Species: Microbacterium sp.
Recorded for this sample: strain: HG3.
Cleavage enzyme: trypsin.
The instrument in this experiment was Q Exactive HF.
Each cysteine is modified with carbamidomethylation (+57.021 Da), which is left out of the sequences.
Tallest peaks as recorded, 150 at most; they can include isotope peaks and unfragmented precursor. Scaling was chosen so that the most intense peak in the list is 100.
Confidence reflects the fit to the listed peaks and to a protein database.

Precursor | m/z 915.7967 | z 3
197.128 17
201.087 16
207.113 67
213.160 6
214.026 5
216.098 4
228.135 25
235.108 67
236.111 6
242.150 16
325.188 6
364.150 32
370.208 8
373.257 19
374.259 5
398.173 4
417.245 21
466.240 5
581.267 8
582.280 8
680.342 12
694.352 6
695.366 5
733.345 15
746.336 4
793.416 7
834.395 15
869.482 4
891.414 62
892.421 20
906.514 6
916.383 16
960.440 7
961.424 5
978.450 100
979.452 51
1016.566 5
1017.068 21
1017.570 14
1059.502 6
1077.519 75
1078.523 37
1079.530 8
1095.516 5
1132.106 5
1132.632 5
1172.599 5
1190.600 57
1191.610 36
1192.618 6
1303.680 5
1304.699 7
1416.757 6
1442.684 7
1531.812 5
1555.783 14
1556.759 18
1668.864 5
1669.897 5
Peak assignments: 417.25 = y3 +IER, 733.35 = y6 +NSD, 834.40 = y7 +T, 891.41 = y8 +G, 978.45 = y9 +S, 1190.60 = y11 +IV, 1303.68 = y12 +I, 1416.76 = y13 +L, 1531.81 = y14 +D, 235.11 = b2 +YA, 364.15 = b3 +E, 1077.52 = b10, 1442.68 = b13 +HDL, 1555.78 = b14 +I, 1668.86 = b15 +I, 960.44 = y9-H2O, 961.42 = y9-NH3, 1172.60 = y11-H2O, 746.34 = b7-NH3, 1059.50 = b10-H2O, 207.11 = a2, 201.09 = int AE, 213.16 = int IV, 216.10 = int NT, 236.11 = b2 isotope, 892.42 = y8 isotope, 979.45 = y9 isotope, 1078.52 = b10 isotope, 1079.53 = b10 2nd isotope, 1191.61 = y11 isotope, 1192.62 = y11 2nd isotope
Peptide call: YAEANTIVTNHDLIIVSGTNSDIER (confidence 0.99)
Elemental formula: C117H189N33O43; Mass error: +2.4 ppm; Explained intensity: 74%; Bonds covered: 13 of 24; Protein: TrkA family potassium uptake protein (NMQ05_03625, A0ACD4B7L0); Residues: 193-217; Observed mass: 2744.368 Da; Order taken from the database: Y1-A2, A4-N10, N20-D22, I23-R25